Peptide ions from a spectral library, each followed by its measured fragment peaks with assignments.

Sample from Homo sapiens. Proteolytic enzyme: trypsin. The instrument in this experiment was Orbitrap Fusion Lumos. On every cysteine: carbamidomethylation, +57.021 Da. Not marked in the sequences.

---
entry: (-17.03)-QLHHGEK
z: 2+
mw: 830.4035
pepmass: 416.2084
mass_to_charge: [101.070, 110.071, 118.928, 129.102, 130.086, 131.182, 132.076, 147.112, 154.197, 178.335, 197.128, 203.028, 225.122, 227.201, 258.145, 267.885, 286.632, 287.425, 304.151, 306.117, 324.127, 326.965, 327.964, 328.962, 329.153, 333.176, 334.185, 344.975, 345.975, 346.973, 360.166, 362.180, 378.062, 400.004, 407.201, 418.012, 434.043, 470.236, 477.221, 499.246, 556.261, 685.305]
abundance: [2, 14, 1, 9, 5, 1, 1, 7, 2, 6, 2, 2, 3, 2, 3, 2, 2, 2, 3, 3, 3, 5, 14, 3, 2, 5, 4, 38, 100, 33, 3, 8, 2, 4, 6, 2, 2, 9, 2, 3, 4, 6]
ann: ["immonium Q", "immonium H", null, "y1-H2O+", "y1-NH3+", null, null, "y1+", null, null, "a2+", null, "b2+", null, "y2-H2O+", null, null, null, "y5++", "int HGE-H2O", "int HGE", null, null, null, null, "y3+", "a3+", null, null, null, null, "b3+", null, null, "prec-H2O++", null, null, "y4+", null, "b4+", "b5+", "b6+"]
Estimated confidence: confident, 99%